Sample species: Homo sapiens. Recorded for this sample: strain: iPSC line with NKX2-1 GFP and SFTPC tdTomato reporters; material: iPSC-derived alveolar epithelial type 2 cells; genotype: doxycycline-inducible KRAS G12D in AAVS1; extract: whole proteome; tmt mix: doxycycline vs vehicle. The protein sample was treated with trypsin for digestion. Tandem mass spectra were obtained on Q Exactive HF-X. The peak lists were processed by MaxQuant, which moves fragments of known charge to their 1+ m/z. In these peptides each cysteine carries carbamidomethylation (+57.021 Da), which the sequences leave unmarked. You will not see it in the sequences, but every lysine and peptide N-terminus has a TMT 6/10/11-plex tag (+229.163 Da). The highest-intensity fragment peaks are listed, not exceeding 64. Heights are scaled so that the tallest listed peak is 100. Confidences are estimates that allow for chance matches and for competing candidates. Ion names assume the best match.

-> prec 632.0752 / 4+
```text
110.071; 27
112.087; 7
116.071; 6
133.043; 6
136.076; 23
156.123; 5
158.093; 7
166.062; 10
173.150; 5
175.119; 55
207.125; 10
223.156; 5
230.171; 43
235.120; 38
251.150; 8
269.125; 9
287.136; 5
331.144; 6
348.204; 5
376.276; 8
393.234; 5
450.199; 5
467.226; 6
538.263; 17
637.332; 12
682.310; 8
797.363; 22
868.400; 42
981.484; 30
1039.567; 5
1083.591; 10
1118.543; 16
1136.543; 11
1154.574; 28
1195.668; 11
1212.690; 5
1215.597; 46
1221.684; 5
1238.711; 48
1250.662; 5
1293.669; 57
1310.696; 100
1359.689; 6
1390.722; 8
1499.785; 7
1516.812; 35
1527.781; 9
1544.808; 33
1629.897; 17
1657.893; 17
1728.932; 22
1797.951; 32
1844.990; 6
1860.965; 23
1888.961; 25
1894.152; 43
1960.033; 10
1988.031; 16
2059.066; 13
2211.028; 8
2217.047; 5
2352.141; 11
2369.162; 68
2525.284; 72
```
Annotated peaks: 175.119 (y1 +R), 467.226 (y3 +YE), 538.263 (y4 +A), 637.332 (y5 +V), 797.363 (y6 +C), 868.400 (y7 +A), 981.484 (y8 +L), 1118.543 (y9 +H), 1215.597 (y10 +P), 393.234 (b1 +Y), 682.310 (b3 +CE), 1039.567 (b4 +K), 1195.668 (b5 +R), 1310.696 (b6 +D), 1544.808 (b8 +PH), 1657.893 (b9 +L), 1728.932 (b10 +A), 1888.961 (b11 +C), 1988.031 (b12 +V), 2059.066 (b13 +A), 158.093 (y1-NH3), 287.136 (y2-NH3), 450.199 (y3-NH3), 1293.669 (b6-NH3), 1390.722 (b7-NH3), 1527.781 (b8-NH3), 1516.812 (a8), 1629.897 (a9), 1860.965 (a11), 1960.033 (a12), 2525.284 (prec), 207.125 (int(PH-CO)), 223.156 (int(HL-CO)), 235.120 (int(PH)), 251.150 (int(HL)), 331.144 (int(ACV)), 348.204 (int(PHL)), 110.071 (imm(H)), 112.087 (imm(R-NH3)), 133.043 (imm(C(cam))), 136.076 (imm(Y)), 230.171 (whole tag)
Proposed peptide: YCEKRDPHLACVAYER
Confidence: 99%
Chemical formula: C104[13C]8H175N29[15N]2O31S2 | Monoisotopic mass: 2524.2721 Da | Matched intensity: 73% | Bonds covered: 13 of 15 | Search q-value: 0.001 | Order not fixed by the main ion series: C2-E3, Y14-E15